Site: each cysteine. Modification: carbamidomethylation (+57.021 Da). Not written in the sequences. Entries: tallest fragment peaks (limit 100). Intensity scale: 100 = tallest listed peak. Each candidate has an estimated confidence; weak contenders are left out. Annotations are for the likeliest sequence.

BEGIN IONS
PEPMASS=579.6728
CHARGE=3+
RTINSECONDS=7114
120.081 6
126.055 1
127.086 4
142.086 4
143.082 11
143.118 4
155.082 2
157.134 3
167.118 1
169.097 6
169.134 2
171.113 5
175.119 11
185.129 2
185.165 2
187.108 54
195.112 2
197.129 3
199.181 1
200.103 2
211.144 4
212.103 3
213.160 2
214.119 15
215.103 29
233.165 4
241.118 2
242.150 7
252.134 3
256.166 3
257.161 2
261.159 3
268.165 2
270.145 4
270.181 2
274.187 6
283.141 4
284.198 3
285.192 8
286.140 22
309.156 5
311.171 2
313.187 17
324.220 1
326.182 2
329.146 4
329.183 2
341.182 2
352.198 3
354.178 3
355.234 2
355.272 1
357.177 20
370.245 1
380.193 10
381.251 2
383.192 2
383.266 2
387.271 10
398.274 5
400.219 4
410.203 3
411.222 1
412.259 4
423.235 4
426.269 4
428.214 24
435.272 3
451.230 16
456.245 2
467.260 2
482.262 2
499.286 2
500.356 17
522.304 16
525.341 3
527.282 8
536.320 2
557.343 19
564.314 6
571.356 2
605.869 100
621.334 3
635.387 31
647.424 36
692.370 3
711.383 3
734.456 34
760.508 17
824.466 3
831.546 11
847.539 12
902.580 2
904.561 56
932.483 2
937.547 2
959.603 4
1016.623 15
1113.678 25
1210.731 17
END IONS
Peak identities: 175.119: y1 +R | 274.187: y2 +V | 387.271: y3 +L | 500.356: y4 +L | 647.424: y5 +F | 760.508: y6 +L | 831.546: y7 +A | 902.580: y8 +A | 959.603: y9 +G | 1016.623: y10 +G | 1113.678: y11 +P | 557.343: y11++ | 1210.731: y12 +P | 605.869: y12++ | 215.103: b2 +DV | 286.140: b3 +A | 357.177: b4 +A | 428.214: b5 +A | 527.282: b6 +V | 257.161: y2-NH3 | 370.245: y3-NH3 | 410.203: b5-H2O | 187.108: a2 | 329.183: a4 | 400.219: a5 | 499.286: a6 | 127.086: PG-CO internal | 143.082: AA internal | 143.118: VA-CO internal | 155.082: PG internal | 157.134: AL-CO internal | 167.118: PP-CO internal | 169.134: VP-CO internal | 171.113: VA internal | 185.129: AL internal | 185.165: LV-CO internal | 195.112: PP internal | 197.129: VP internal | 200.103: GAA internal | 212.103: PGG internal | 213.160: LV internal | 214.119: AAA internal | 233.165: LF-CO internal | 242.150: VAA internal | 252.134: PPG internal | 256.166: AAL internal | 261.159: LF internal | 268.165: AVP internal | 283.141: PGGA internal | 309.156: PPGG internal | 313.187: VAAA internal | 354.178: PGGAA internal | 380.193: PPGGA internal | 451.230: PPGGAA internal | 467.260: PGGAAL internal | 120.081: imm F
Peptide: DVAAAVPPGGAALFLLVR
Confidence: 0.99
Other possibilities: none found
Modified residues: none | Elemental formula: C81H133N21O21 | Precursor mass error: -1.1 ppm | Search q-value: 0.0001 | Protein match: DUF1269 domain-containing protein (EHO51_04960, A0A3G8M4A7) | Residues the ladder does not order: D1-V2

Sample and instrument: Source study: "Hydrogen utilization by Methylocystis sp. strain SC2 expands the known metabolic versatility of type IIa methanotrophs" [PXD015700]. Sample origin: Methylocystis hydrogenophila. Sample details: strain: SC2; material: cells. The digesting enzyme was trypsin. MS instrument: Q Exactive.